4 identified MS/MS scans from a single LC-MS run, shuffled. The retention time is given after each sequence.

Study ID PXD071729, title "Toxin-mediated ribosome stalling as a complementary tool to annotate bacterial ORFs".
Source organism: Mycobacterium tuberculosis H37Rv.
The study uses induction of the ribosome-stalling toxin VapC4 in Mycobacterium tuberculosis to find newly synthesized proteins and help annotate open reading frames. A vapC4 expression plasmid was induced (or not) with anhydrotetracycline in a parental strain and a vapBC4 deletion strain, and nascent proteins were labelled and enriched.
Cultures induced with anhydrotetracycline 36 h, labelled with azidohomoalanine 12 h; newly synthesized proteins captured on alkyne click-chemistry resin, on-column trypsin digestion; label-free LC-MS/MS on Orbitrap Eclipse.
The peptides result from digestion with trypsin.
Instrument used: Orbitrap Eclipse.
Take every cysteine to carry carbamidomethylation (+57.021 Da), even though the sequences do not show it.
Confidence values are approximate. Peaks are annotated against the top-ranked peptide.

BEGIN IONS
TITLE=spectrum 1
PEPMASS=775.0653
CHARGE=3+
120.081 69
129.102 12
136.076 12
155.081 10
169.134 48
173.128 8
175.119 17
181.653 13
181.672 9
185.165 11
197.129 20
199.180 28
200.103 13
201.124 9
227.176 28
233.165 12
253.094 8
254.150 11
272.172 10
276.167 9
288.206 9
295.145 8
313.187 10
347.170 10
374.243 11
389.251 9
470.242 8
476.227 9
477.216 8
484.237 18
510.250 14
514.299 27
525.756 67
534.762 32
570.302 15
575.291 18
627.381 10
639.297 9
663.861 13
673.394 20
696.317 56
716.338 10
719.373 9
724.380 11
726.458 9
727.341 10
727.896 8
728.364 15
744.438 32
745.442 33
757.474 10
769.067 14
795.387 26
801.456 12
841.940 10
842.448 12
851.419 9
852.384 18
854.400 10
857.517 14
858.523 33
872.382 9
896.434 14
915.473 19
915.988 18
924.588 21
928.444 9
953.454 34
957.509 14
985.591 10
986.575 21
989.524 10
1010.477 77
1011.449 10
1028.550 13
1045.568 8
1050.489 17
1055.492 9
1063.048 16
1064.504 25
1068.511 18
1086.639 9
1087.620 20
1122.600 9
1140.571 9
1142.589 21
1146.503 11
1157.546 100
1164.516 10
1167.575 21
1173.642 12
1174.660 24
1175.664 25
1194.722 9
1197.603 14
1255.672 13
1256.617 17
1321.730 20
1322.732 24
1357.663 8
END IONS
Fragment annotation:
- y4, 374.243
- y10, 957.509
- y11, 1028.550
- y12, 1142.589
- y13, 1255.672
- y14 2+, 663.861
- y15 2+, 727.896
- y17 2+, 841.940
- y18 2+, 915.473
- b2, 200.103
- b3, 347.170
- b9, 1068.511
- y1-H2O, 129.102
- y15-NH3 2+, 719.373
- b4-H2O, 476.227
- b4-NH3, 477.216
- b7-H2O, 851.419
- b7-NH3, 852.384
- b9-H2O, 1050.489
- parent-H2O 3+, 769.067
- immonium F, 120.081
- y17 2+ isotope, 842.448
Best match: QAFFFDLQAINAGGSRPEGIGK
Reliability: firm
Eluted at 102.2 min

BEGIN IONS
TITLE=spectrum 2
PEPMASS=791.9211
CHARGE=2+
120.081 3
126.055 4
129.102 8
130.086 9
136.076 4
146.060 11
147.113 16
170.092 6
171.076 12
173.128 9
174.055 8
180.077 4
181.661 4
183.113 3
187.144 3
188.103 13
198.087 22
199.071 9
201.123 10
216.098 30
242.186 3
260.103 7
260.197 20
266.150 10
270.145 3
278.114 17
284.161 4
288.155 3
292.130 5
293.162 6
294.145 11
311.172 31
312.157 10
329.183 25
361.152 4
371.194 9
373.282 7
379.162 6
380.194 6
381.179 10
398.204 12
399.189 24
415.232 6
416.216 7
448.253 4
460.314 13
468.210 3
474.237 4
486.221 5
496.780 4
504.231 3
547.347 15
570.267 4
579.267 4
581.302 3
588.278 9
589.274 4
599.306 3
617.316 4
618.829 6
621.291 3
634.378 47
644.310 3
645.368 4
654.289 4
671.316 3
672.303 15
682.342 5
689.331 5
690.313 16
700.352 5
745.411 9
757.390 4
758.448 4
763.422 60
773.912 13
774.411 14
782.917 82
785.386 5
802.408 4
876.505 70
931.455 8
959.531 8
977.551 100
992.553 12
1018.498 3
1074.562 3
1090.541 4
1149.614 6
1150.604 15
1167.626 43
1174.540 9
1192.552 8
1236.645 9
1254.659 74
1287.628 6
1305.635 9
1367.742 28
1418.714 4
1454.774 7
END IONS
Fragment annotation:
- y1, 147.113
- y2, 260.197
- y3, 373.282
- y4, 460.314
- y5, 547.347
- y6, 634.378
- y7, 763.422
- y8, 876.505
- y9, 977.551
- y10, 1167.626
- y11, 1254.659
- y12, 1367.742
- y13, 1454.774
- b2, 216.098
- b3, 329.183
- b4, 416.216
- y1-H2O, 129.102
- y1-NH3, 130.086
- y2-H2O, 242.186
- y7-H2O, 745.411
- y10-H2O, 1149.614
- y10-NH3, 1150.604
- y11-H2O, 1236.645
- y11-H2O 2+, 618.829
- b2-H2O, 198.087
- b2-NH3, 199.071
- b3-H2O, 311.172
- b3-NH3, 312.157
- b4-H2O, 398.204
- b4-NH3, 399.189
- b5-H2O, 588.278
- b6-H2O, 689.331
- b6-NH3, 690.313
- b7-H2O, 802.408
- b8-H2O, 931.455
- b11-H2O, 1192.552
- b12-H2O, 1305.635
- b13-H2O, 1418.714
- a2, 188.103
- parent-H2O 2+, 782.917
- SL-CO internal, 173.128
- SL-H2O internal, 183.113
- SL internal, 201.123
- SW[Trp->Kynurenin]-H2O internal, 260.103
- SLS-H2O internal, 270.145
- SW[Trp->Kynurenin] internal, 278.114
- SLS internal, 288.155
- W[Trp->Kynurenin]T internal, 292.130
- SW[Trp->Kynurenin]T-H2O internal, 361.152
- SW[Trp->Kynurenin]T internal, 379.162
Best match: QSLSW[Trp->Kynurenin]TLESSSLLK
Reliability: good
Eluted at 96.3 min

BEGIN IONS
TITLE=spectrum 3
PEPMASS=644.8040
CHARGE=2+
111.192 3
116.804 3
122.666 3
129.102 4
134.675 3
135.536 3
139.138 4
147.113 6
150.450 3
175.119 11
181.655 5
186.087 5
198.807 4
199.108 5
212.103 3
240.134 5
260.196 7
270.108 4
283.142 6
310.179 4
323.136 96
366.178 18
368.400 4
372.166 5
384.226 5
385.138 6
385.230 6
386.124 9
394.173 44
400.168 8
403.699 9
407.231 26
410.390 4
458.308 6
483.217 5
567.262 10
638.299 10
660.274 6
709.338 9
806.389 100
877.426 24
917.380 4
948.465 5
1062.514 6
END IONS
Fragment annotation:
- y1, 147.113
- y2, 310.179
- y3, 407.231
- y4, 567.262
- y5, 638.299
- y6, 709.338
- y7, 806.389
- y7 2+, 403.699
- y8, 877.426
- y9, 948.465
- y10, 1062.514
- b5, 483.217
- y1-H2O, 129.102
- b3-H2O, 323.136
- b4-H2O, 394.173
- a2, 199.108
- NA internal, 186.087
- PN internal, 212.103
- AAP internal, 240.134
- PNA internal, 283.142
- PAAC internal, 400.168
Best match: EPNAAPAACPYK
Reliability: firm
Eluted at 37.7 min

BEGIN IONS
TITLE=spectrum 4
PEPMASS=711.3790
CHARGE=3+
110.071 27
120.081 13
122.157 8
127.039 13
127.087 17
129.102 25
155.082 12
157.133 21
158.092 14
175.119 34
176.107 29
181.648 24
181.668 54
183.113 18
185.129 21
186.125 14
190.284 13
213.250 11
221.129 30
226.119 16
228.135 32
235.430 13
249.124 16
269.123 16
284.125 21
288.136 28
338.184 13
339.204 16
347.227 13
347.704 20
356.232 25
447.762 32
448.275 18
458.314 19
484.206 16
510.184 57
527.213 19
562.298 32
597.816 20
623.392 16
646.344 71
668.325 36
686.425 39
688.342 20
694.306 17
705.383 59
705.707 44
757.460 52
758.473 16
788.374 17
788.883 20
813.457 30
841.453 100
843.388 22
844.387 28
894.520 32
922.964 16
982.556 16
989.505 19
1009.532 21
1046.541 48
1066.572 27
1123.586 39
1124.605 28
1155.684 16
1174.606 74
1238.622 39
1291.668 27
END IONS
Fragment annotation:
- y1, 175.119
- y4, 458.314
- y6, 686.425
- y7, 757.460
- y8, 894.520
- y8 2+, 447.762
- y12 2+, 597.816
- y13, 1291.668
- y13 2+, 646.344
- b9, 841.453
- b11, 1009.532
- b12, 1066.572
- b13, 1123.586
- b13 2+, 562.298
- b14, 1238.622
- b15 2+, 688.342
- b17 2+, 788.374
- b20 2+, 922.964
- y1-NH3, 158.092
- b2-NH3 2+, 127.087
- b8-H2O 2+, 347.704
- a9, 813.457
- parent-H2O 3+, 705.383
- parent-NH3 3+, 705.707
- AL-CO internal, 157.133
- AL internal, 185.129
- PAG internal, 226.119
- VGA internal, 228.135
- immonium H, 110.071
Best match: RIVGAGGTEPAGGDHAEVVALR
Reliability: firm
Eluted at 58.3 min